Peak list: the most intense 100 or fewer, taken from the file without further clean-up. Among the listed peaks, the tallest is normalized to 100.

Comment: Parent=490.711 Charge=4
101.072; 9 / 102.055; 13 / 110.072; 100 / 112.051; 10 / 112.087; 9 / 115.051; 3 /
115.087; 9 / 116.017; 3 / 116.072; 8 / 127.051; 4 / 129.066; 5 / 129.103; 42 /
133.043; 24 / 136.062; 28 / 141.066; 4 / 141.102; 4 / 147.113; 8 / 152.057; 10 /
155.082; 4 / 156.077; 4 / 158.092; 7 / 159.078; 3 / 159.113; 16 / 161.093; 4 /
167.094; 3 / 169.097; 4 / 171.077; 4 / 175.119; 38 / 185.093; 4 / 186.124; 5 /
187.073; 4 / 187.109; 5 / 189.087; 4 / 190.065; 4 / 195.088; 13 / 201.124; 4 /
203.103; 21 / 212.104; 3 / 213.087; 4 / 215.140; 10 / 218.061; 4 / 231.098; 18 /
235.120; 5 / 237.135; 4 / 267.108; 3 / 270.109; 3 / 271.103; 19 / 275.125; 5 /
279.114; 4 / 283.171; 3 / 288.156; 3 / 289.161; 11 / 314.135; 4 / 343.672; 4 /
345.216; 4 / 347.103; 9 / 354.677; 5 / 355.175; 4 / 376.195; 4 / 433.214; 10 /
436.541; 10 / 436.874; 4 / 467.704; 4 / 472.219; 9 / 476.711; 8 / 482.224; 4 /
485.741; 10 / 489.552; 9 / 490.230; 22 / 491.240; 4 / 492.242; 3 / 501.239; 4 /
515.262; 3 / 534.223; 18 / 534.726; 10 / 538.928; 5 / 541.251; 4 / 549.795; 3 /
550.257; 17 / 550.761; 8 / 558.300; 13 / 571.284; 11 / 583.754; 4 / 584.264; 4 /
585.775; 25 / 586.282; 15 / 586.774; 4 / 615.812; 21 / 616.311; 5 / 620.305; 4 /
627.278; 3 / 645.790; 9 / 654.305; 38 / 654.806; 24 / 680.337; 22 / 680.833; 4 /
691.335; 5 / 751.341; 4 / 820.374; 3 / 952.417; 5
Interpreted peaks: 110.072: H immonium; 203.103: a2; 271.103: y2; 231.098: b2; 534.223: y9(2+); 102.055: E immonium; 571.284: y5; 534.726: y9(2+) M+1; 476.711: y8(2+); 952.417: y8; 354.677: y6(2+); 583.754: y10(2+); 467.704: y8-18(2+); 314.135: b3-18; 213.087: b2-18; 127.051: y2-18(2+); 355.175: y6(2+) M+1; 627.278: y11(2+); 820.374: y7-17
Peptide call: TETSSSGGSVDDEHKATHD, high
Formula: C76H118N24O37; Monoisotopic mass: 1958.8090 Da; Matched intensity: 27%; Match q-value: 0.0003; Measured neutral mass: 1958.815 Da; Residues whose order the peaks leave open: T1-E2, T3-G8, D12-E13, K15-T17, H18-D19

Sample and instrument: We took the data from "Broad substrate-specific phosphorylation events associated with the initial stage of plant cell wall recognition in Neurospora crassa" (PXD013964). Source organism: Neurospora crassa. Sample conditions: strain: FGSC 2489; genotype: wild type; medium: Vogel's salts, pre-grown on 2% sucrose; treatment: D-galacturonic acid + L-rhamnose; dose: 1 mM each; time: 2 minute. The digesting enzyme was trypsin. Instrument for these spectra: Q Exactive.